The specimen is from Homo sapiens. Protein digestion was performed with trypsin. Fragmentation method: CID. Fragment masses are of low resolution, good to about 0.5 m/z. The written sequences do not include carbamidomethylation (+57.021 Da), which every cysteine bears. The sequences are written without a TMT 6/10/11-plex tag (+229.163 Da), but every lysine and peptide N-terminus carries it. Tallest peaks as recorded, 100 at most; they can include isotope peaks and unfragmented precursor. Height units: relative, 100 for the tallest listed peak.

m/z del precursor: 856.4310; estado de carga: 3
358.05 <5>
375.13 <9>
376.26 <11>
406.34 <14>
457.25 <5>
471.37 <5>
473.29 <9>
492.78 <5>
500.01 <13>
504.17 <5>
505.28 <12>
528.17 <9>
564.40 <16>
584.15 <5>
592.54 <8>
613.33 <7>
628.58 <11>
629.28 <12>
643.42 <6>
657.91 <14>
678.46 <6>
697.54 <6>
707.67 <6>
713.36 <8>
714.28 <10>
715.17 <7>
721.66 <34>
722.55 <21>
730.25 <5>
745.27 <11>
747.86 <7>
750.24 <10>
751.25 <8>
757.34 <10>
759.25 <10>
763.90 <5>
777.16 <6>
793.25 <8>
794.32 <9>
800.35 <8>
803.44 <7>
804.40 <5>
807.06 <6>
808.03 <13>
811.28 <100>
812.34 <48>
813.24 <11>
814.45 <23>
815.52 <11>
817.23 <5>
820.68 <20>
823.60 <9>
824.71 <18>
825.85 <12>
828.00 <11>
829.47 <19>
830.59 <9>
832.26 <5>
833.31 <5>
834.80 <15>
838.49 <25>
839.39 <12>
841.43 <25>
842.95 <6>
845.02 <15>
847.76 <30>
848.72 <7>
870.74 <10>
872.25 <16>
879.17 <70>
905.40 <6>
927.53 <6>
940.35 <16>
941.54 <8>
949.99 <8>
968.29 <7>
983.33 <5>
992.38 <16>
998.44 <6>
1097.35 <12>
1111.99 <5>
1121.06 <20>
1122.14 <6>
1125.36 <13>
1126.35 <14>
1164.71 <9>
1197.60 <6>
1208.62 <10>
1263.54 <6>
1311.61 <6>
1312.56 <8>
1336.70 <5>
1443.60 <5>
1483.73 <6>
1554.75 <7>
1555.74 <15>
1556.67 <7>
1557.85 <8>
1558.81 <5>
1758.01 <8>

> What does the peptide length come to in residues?
Its length is 20 residues.

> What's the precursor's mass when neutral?
Subtract 1.00728 from the m/z and multiply the result by 3: 2566.271 Da.

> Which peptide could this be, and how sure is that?
1) RQELLEEEGEGQEPPLEAER, 0.99

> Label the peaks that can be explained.
811.28,y(7)+
879.17,b(13)++
812.34,y(7)+ M+1
721.66,b(10)++
814.45,b(12)++
940.35,y(8)+
564.40,b(7)++
406.34,y(7)++
500.01,b(6)++
1125.36,y(10)+
1097.35,b(17)++
750.24,b(11)++
714.28,y(6)+
375.13,y(3)+
794.32,y(7)-NH3+
941.54,y(8)+ M+1
927.53,b(14)++
998.44,b(6)+
643.42,b(3)+
1311.61,y(12)+
504.17,y(4)+